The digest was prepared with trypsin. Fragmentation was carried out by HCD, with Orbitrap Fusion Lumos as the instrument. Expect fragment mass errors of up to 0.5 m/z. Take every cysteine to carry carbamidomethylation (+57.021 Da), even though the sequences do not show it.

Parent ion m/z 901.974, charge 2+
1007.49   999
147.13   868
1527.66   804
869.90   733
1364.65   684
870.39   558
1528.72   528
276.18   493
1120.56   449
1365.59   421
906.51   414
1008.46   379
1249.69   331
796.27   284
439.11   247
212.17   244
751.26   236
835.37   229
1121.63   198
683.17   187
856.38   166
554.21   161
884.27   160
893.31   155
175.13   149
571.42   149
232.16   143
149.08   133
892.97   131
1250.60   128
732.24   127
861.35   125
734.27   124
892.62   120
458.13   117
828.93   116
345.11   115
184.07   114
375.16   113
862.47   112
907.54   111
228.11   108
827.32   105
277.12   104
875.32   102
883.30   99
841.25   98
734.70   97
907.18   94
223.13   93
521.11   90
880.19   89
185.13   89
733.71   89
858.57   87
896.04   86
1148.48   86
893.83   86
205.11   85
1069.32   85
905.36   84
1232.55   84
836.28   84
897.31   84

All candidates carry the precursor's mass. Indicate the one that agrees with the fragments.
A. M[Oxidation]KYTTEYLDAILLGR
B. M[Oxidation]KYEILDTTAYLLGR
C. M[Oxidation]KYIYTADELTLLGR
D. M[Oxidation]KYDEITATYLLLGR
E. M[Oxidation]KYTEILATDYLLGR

Answer: D, M[Oxidation]KYDEITATYLLLGR. Matched b and y fragment ions: 13 for A, 10 for B, 10 for C, 22 for D and 10 for E.

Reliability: 0.99
Fragment ions: 175.13 (y1+), 232.16 (y2+), 345.11 (y3+), 458.13 (y4+), 571.42 (y5+), 734.27 (y6+), 835.37 (y7+), 906.51 (y8+), 1007.49 (y9+), 1120.56 (y10+), 1249.69 (y11+), 1364.65 (y12+), 1527.66 (y13+), 276.18 (b2+), 439.11 (b3+), 554.21 (b4+), 683.17 (b5+), 796.27 (b6+), 897.31 (b7+), 1069.32 (b9+), 1232.55 (b10+), 892.97 (prec-H2O++), 836.28 (y7+ iso1), 1008.46 (y9+ iso1), 1121.63 (y10+ iso1), 1250.60 (y11+ iso1), 1365.59 (y12+ iso1), 1528.72 (y13+ iso1)